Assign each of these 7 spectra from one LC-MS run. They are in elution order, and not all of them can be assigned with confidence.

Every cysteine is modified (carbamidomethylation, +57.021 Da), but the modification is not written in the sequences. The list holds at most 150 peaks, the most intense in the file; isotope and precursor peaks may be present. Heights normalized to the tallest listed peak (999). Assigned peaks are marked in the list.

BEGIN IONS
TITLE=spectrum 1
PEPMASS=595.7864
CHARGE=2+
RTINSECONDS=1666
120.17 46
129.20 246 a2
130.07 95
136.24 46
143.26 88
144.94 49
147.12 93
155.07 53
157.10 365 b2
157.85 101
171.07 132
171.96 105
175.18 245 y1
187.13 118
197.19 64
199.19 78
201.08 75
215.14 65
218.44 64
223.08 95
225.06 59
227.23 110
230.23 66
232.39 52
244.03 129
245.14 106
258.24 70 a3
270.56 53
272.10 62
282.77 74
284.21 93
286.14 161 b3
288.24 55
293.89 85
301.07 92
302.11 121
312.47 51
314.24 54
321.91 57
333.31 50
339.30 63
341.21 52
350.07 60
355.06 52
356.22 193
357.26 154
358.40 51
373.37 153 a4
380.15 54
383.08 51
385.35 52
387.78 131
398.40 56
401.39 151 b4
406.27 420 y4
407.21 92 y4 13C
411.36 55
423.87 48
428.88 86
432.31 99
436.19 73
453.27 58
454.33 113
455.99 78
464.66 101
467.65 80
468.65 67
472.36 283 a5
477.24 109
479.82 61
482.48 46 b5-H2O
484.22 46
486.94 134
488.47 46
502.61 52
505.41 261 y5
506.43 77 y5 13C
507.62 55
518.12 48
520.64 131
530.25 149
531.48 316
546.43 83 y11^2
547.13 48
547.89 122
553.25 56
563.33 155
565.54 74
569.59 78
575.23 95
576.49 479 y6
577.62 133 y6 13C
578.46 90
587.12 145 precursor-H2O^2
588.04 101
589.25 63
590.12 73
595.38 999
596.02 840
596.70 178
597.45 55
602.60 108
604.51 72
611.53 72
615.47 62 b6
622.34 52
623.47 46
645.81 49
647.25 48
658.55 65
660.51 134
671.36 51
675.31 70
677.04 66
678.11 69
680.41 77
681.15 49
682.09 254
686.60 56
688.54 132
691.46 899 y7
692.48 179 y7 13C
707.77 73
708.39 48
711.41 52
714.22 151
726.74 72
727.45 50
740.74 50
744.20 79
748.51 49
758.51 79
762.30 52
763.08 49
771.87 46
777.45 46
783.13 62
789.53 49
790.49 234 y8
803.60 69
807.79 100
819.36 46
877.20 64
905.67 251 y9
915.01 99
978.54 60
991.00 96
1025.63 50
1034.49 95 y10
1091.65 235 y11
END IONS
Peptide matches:
#1 VGEDVN(deam)AVGSSR (almost certain, 98%)
Modified residues: deamidation on N6; Cleavages seen: 9 of 11; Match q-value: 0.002; Order not fixed by the main ion series: G9-S11

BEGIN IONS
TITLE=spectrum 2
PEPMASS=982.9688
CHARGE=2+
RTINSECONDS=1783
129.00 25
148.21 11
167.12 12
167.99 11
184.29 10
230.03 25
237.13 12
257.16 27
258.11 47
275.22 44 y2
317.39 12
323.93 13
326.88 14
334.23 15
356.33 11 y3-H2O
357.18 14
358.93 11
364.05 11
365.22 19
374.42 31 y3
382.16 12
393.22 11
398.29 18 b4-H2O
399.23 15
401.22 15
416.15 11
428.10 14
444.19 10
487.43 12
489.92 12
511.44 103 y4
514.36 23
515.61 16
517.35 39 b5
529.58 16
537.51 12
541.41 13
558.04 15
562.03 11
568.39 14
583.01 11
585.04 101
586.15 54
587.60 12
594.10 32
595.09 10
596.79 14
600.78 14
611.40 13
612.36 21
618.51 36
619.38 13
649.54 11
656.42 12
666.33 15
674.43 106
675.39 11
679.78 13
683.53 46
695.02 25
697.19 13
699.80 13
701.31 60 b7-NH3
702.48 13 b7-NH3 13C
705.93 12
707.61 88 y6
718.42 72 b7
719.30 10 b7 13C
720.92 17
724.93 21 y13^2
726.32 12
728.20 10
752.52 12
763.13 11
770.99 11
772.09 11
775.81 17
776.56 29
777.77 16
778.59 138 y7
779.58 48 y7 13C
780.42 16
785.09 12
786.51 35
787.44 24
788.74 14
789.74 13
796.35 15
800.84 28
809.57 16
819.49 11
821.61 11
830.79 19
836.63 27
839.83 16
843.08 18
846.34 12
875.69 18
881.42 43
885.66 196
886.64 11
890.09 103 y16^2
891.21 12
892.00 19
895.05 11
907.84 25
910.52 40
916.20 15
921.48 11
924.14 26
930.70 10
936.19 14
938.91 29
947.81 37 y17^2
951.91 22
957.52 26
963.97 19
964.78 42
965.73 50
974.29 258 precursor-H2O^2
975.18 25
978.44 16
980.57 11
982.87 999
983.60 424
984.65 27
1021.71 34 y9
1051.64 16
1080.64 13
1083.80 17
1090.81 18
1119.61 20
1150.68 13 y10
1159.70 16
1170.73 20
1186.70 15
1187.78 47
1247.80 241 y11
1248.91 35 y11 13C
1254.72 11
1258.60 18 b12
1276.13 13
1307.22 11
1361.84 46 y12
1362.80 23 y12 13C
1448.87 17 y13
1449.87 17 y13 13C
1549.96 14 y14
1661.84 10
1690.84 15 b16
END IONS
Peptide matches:
#1 AN(deam)TQTSNPENEAPVHVQK (highly likely, 90%)
#2 ANTQ(deam)TSNPENEAPVHVQK (less likely, 10%)
The fragments leave the site open.
Modified residues: deamidation on N2; Cleavages seen: 13 of 17; Organism: Methylorubrum extorquens; Order not fixed by the main ion series: T3-Q4, N10-E11, P13-V14, Q17-K18

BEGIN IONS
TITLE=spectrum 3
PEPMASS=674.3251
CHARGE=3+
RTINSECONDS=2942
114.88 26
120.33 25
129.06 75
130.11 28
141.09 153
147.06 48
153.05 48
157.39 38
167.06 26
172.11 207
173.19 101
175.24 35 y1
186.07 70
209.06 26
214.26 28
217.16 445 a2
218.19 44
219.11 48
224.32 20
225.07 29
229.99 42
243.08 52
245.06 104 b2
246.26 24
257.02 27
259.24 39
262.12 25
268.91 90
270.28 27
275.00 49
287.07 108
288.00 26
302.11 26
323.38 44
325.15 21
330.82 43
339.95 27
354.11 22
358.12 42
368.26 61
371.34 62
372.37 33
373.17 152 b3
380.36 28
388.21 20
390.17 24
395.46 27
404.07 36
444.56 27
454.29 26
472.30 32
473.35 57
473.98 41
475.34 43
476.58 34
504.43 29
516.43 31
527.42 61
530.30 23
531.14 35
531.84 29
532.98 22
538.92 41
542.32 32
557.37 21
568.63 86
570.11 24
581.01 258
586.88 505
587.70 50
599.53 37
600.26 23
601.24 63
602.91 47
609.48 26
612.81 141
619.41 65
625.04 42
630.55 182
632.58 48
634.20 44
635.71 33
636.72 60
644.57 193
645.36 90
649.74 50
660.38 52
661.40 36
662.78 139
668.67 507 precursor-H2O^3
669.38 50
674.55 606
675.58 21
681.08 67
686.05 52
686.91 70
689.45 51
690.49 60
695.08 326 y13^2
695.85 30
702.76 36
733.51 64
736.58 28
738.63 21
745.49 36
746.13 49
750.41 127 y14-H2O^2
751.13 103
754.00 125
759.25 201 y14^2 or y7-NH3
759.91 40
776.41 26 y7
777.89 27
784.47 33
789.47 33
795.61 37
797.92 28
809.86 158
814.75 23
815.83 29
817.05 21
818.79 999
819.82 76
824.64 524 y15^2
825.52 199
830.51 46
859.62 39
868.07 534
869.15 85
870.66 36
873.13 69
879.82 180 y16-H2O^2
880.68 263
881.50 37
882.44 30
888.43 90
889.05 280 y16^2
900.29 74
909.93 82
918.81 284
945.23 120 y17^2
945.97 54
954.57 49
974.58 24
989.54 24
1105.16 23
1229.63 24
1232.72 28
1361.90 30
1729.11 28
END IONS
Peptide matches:
#1 MIQMQTNLDVADN(deam)SGARR (about even, 45%)
#2 MIQMQTN(deam)LDVADNSGARR (less likely, 35%)
#3 MIQMQ(deam)TNLDVADNSGARR (less likely, 5%)
#4 none of these (less likely, 15%)
The fragments leave the site open.

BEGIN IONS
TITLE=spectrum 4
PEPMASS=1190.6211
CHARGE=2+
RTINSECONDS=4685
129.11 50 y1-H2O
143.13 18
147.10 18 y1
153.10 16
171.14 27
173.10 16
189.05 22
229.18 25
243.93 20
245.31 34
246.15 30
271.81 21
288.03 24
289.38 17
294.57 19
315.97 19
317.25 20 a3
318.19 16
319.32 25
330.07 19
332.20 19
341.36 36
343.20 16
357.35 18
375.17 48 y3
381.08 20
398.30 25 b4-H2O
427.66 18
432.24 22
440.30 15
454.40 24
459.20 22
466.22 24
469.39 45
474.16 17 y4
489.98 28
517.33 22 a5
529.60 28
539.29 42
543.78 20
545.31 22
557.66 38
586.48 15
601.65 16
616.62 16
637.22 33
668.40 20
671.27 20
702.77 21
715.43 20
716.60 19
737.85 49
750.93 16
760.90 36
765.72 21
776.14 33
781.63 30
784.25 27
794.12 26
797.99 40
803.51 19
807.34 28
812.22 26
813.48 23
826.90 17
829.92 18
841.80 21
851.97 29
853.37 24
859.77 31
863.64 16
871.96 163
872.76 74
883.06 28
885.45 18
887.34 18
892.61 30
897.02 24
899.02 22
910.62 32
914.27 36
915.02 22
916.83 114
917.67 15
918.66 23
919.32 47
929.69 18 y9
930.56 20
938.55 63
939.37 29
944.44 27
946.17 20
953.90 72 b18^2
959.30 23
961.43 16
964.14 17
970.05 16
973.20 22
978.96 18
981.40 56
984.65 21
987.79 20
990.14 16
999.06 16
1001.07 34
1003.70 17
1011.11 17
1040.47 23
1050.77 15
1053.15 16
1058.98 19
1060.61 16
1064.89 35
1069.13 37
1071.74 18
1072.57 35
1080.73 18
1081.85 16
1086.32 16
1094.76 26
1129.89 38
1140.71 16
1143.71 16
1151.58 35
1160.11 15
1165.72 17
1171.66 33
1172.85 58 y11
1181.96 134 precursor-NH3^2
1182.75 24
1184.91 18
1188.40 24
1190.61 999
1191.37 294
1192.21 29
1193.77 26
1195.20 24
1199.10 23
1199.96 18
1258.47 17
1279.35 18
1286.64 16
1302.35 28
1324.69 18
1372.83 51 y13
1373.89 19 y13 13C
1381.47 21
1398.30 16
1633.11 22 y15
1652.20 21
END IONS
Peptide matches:
#1 NETAETTFISIDKAEIAAVEVK isolated at M+1 (less likely, 35%)
#2 none of these (more likely than not, 65%)

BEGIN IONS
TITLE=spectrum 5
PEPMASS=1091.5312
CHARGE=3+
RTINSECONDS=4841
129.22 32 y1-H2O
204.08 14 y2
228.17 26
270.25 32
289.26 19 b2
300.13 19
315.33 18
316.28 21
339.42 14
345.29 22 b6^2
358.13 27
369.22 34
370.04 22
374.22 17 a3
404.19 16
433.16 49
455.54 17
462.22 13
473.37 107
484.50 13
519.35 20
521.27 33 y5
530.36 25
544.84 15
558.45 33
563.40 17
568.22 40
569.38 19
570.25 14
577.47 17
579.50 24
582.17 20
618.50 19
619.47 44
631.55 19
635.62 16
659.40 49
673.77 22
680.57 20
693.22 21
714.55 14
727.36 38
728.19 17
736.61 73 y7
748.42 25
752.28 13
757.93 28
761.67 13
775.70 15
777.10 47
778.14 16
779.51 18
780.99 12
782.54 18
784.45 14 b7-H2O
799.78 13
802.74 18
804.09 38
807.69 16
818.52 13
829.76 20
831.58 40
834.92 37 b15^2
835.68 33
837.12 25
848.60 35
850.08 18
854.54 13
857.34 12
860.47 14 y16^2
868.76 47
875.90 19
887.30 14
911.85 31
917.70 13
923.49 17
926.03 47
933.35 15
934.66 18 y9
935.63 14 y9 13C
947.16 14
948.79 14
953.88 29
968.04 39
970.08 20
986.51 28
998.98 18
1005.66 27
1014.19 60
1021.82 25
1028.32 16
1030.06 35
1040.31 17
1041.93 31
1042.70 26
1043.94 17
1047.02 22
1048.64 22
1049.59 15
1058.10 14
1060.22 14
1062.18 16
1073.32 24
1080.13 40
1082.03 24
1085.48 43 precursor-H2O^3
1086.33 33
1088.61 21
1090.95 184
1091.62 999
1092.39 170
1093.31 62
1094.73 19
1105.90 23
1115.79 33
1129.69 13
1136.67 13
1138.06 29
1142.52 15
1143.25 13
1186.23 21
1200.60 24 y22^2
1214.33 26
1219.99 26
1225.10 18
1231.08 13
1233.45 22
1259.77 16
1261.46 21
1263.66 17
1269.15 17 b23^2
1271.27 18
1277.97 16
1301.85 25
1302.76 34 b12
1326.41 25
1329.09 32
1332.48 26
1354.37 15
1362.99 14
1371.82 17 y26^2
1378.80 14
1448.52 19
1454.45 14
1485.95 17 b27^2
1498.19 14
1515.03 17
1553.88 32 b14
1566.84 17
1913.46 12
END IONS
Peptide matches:
#1 KCLESAIANAEN(deam)NHDLDVDDLVVSQAFVGK (less likely, 35%)
#2 KCLESAIAN(deam)AENNHDLDVDDLVVSQAFVGK (less likely, 30%)
#3 KCLESAIANAENN(deam)HDLDVDDLVVSQAFVGK (less likely, 25%)
The fragments leave the site open.
Organism: Methylorubrum extorquens

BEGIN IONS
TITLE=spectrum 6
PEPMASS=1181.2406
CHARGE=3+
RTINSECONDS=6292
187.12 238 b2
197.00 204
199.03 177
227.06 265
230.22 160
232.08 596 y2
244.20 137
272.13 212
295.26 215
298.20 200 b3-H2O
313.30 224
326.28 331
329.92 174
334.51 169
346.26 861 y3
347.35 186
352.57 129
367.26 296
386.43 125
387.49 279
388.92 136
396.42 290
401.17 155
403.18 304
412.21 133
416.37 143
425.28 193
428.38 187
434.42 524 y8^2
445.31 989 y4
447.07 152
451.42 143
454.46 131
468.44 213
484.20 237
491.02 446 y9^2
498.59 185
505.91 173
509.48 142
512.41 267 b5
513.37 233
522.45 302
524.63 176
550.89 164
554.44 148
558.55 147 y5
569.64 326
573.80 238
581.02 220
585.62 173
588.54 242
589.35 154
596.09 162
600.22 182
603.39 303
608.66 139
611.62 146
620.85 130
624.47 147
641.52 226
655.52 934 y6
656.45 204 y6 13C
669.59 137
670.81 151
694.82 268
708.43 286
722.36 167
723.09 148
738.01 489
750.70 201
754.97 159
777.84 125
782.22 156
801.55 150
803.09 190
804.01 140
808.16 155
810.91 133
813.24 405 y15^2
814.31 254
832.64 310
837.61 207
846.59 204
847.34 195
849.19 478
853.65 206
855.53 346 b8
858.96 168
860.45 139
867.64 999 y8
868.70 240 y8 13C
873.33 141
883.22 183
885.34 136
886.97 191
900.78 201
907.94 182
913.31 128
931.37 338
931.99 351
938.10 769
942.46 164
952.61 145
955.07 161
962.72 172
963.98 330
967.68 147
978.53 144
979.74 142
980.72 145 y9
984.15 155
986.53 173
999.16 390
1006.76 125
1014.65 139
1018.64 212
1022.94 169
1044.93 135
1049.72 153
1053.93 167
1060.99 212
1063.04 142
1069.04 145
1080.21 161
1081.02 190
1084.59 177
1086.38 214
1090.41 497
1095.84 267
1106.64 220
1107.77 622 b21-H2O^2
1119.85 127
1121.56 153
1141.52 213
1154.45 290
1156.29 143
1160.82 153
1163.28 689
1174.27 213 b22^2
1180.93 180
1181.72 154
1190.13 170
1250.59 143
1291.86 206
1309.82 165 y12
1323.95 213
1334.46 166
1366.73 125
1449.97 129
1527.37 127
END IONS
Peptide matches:
#1 VSEPVEVDFTNADILEGTDAEDVDLPDPIVNGR isolated at M+1 (highly likely, 90%)
Modified residues: none; Cleavages seen: 13 of 32; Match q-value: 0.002; Order not fixed by the main ion series: V1-S2, E3-V5, E6-D8, F9-T18, D19-E21, V23-D24, P26-D27, G32-R33

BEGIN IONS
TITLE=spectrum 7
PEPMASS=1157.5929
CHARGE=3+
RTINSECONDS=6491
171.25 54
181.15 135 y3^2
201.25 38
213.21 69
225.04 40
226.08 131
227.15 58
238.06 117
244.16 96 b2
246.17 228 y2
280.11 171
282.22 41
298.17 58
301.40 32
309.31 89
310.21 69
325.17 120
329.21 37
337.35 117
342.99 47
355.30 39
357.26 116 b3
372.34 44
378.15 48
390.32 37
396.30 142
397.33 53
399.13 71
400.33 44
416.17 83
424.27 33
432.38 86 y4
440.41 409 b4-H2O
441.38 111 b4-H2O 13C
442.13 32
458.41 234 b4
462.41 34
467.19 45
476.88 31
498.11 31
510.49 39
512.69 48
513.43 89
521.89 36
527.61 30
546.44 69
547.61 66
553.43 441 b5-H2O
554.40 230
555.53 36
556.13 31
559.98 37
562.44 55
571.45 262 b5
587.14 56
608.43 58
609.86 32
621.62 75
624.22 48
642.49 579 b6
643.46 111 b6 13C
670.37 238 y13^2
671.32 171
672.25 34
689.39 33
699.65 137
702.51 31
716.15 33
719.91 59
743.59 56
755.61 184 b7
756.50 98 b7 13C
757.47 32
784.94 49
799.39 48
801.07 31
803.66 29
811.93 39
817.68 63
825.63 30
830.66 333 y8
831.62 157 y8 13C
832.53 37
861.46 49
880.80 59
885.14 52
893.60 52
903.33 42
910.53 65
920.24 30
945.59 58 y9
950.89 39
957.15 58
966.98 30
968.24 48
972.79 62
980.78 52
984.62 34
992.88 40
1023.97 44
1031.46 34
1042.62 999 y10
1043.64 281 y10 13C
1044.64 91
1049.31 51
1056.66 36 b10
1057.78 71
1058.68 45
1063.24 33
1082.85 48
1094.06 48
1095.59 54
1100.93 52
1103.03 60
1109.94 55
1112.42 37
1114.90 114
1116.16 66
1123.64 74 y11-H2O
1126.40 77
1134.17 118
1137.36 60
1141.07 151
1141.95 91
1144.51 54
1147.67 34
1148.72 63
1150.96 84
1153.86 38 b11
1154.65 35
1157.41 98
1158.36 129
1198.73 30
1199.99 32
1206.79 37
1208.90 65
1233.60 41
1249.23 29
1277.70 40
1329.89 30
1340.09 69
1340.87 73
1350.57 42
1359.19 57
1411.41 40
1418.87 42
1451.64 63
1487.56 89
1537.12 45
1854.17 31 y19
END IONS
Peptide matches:
#1 (carb)-SILTLAISDVPHDDPSVIASGPTVPDPSTLADAR (about even, 40%)
#2 none of these (about even, 60%)

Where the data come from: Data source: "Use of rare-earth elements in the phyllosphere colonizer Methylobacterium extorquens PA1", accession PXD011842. The sample derives from Methylorubrum extorquens PA1. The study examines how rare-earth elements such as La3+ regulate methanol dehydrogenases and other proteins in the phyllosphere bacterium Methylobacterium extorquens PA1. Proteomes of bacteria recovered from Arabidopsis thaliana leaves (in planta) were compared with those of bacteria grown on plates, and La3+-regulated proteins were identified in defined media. Experimental condition: strain: PA1; material: bacterial cells. Peptides were produced with trypsin as the protease. The instrument in this experiment was Orbitrap Fusion; ions were fragmented by HCD. Fragments were measured at unit resolution, so match them within 0.5 m/z.